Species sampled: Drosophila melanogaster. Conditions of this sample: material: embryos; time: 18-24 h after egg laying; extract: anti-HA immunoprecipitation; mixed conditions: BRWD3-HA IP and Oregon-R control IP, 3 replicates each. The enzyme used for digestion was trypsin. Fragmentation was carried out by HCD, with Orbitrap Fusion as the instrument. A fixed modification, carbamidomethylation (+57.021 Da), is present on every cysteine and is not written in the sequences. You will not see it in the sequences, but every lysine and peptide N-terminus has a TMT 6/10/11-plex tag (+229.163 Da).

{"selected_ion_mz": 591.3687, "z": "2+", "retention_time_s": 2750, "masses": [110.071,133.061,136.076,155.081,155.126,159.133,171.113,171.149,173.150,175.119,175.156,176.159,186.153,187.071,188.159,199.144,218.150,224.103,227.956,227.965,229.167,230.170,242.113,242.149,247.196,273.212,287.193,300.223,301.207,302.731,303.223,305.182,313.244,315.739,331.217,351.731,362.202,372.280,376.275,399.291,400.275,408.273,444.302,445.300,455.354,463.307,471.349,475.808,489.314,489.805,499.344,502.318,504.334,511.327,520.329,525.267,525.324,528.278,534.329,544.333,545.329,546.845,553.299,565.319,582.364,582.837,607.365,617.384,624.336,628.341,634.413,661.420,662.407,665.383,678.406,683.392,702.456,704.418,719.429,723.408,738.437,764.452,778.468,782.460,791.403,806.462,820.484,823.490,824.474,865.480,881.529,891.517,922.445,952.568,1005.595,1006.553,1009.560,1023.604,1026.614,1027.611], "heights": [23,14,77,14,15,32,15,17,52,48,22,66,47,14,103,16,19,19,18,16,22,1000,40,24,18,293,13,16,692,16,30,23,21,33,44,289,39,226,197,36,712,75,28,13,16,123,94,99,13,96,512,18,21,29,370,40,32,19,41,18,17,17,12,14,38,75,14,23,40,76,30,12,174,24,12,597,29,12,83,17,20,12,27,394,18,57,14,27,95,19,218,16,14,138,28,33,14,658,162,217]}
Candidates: {"AVVYGSK": 0.99}
Modifications: only the fixed ones
Formula: C49[13C]8H94N10[15N]2O14
Intensity explained: 63%
Bond coverage: 6 of 6
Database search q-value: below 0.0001
Neutral mass: 1180.723 Da
Matched peaks:
136.076: immonium Y
171.149: int(VV-CO)
199.144: int(VV)
230.170: intact tag
273.212: a1
301.207: b1
372.280: a2
376.275: y1
400.275: b2
445.300: y2-H2O
463.307: y2
471.349: a3
499.344: b3
502.318: y3-H2O
520.329: y3
582.364: prec-H2O++
634.413: a4
662.407: b4
665.383: y4-H2O
683.392: y4
719.429: b5
764.452: y5-H2O
778.468: a6
782.460: y5
806.462: b6
881.529: y6